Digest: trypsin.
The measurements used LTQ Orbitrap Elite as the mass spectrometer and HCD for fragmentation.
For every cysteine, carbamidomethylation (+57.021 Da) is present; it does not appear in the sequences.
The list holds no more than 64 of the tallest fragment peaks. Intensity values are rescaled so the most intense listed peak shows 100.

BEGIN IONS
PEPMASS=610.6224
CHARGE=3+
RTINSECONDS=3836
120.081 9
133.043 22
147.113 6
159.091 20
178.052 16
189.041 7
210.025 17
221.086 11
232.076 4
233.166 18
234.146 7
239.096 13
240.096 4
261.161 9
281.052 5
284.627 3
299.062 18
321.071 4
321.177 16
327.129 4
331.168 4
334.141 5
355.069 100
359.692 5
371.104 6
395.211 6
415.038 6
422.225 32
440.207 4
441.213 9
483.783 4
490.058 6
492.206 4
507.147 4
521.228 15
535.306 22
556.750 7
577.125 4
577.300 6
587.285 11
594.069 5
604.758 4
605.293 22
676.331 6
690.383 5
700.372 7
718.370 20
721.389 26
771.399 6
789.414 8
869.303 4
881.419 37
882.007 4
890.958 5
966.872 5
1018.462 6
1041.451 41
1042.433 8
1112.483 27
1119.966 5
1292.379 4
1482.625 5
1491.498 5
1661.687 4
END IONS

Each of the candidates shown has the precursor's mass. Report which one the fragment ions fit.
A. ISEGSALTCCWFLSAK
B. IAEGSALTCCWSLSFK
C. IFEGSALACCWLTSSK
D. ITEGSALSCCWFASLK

Candidate C: IFEGSALACCWLTSSK. Totals of matched b and y ions: 1 for A, 1 for B, 15 for C and 1 for D.

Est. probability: 0.99
Assigned peaks:
- imm(F), 120.081
- imm(C(cam)), 133.043
- y1, 147.113
- imm(W), 159.091
- AC internal, 232.076
- a2, 233.166
- y2, 234.146
- b2, 261.161
- CC internal, 321.071
- y3, 321.177
- FEG internal, 334.141
- y4, 422.225
- y7++, 441.213
- CCW internal, 507.147
- y8++, 521.228
- y5, 535.306
- y9++, 556.750
- a6, 577.300
- b6-H2O, 587.285
- b6, 605.293
- b7-H2O, 700.372
- y6, 721.389
- b8-H2O, 771.399
- b8, 789.414
- y7, 881.419
- y8, 1041.451
- y9, 1112.483